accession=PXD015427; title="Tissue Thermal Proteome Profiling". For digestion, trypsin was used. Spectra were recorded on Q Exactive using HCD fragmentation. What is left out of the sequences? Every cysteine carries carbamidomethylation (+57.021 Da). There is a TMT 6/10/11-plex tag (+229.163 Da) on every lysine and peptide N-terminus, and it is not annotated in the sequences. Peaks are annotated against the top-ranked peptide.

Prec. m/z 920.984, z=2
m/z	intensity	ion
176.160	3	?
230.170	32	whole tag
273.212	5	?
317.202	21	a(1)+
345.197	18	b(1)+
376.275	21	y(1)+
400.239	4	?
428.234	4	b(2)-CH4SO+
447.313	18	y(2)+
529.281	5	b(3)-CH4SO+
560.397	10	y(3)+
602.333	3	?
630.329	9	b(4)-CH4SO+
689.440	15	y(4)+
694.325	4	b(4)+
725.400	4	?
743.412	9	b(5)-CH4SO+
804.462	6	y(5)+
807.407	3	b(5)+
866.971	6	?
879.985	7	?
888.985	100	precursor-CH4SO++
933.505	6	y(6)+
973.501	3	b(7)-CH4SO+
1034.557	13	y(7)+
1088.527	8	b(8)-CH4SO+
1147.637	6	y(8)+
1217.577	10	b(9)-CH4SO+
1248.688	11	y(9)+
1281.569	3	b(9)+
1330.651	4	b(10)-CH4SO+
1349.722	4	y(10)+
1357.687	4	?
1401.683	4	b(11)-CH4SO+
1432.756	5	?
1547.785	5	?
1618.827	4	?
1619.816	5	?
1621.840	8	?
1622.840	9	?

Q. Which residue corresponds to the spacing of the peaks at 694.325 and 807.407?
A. Here the gap is 113.082, a match for leucine or isoleucine (L/I) with its residue mass of 113.084.

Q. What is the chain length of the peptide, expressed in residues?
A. The peptide is 12 residues long.

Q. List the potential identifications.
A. DM[+15.9949]TTITEDEIAK
Conf.: very high, 99%

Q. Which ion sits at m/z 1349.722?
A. At m/z 1349.722: y(10)+, corresponding to the last 10 residues (TTITEDEIAK), charge 1+.

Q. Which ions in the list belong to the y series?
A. y1, y2, y3, y4, y5, y6, y7, y8, y9 and y10.

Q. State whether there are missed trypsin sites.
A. None were missed.